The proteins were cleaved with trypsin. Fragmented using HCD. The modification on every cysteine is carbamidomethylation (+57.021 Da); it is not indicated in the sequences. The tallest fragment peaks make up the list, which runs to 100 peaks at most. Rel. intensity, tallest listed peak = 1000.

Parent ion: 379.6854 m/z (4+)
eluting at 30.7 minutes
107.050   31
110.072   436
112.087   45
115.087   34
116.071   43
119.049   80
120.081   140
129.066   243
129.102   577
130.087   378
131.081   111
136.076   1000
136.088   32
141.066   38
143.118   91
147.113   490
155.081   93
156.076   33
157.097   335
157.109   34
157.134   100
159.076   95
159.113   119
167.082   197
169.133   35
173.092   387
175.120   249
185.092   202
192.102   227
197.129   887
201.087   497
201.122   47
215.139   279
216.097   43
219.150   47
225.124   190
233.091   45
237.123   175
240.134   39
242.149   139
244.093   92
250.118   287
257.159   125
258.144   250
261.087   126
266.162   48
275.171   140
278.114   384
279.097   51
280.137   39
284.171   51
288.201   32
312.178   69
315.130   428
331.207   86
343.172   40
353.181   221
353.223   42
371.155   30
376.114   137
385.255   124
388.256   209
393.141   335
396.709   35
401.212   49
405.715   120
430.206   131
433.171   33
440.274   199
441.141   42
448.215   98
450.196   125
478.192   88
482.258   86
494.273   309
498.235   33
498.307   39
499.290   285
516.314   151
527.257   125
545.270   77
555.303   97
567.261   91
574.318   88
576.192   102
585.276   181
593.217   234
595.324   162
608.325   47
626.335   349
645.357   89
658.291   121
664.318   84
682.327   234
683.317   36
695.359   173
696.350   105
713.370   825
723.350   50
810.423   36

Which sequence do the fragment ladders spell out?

For precursor m/z 379.6854 and charge 4+: neutral mass 1514.712 Da.

Starting from water plus a proton (19.018), the y series reads from the C-terminus:
y1 147.113: +128.095 = K
y2 284.171: +137.058 = H
y3 440.274: +156.103 = R
y4 555.303: +115.029 = D
y5 626.335: +71.032 = A
y6 713.370: +87.035 = S
y7 810.423: +97.053 = P
Taking the last y ion from MH+ leaves 705.30 = a gap that this step does not resolve

Beginning at a proton (1.007), read the b ions from the N-terminus:
b2 201.087: +200.080 = possibly A + E
b3 315.130: +114.043 = N
b4 478.192: +163.062 = Y
b5 593.217: +115.025 = D

From b 593.217, y 810.423 and the neutral mass: 113.09 = L/I

These singly charged ions give only part of the sequence: [200.080 Da]NYDLPSADRHK. L stands for leucine or isoleucine, which have the same mass.

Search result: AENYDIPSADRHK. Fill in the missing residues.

AE weighs 200.080, for the gap of 200.080.
The peptide's calculated mass is 1514.711 Da.

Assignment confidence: 99%
Marked peaks: imm H = 110.072, imm R-NH3 = 112.087, y1-H2O = 129.102, y1-NH3 = 130.087, imm Y = 136.076, y1 = 147.113, a2 = 173.092, b2 = 201.087, y2-H2O = 266.162, y2 = 284.171, b3 = 315.130, ADR internal = 343.172, PSAD internal = 371.155, NYD internal = 393.141, y7-H2O^2+ = 396.709, y7^2+ = 405.715, SADR internal = 430.206, y3 = 440.274, a4 = 450.196, b4 = 478.192, PSADR internal = 527.257, y4 = 555.303, b5-NH3 = 576.192, b5 = 593.217, y5-H2O = 608.325, y5 = 626.335, PSADRH internal = 664.318, y6-H2O = 695.359, y6-NH3 = 696.350, y6 = 713.370, y7 = 810.423